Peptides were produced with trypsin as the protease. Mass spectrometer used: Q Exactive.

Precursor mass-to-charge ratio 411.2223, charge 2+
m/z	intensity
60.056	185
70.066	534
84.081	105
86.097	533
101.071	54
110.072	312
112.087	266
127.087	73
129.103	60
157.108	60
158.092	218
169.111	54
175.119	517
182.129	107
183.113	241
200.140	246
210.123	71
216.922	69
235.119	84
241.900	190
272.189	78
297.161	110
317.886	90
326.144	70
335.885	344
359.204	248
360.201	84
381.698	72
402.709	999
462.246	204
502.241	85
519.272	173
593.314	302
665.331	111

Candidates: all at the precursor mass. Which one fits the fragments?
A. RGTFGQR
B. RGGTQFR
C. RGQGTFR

A.

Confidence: almost certain, 98%
Labelled peaks: {"101.07": "Q immonium", "112.09": "R-NH3 immonium", "157.11": "y(1)-H2O", "158.09": "y(1)-NH3", "175.12": "y(1)", "297.16": "b(3)-H2O", "360.20": "y(3)", "402.71": "prec-NH3^2+", "462.25": "b(4)", "502.24": "b(5)-NH3", "519.27": "b(5)", "665.33": "y(6)"}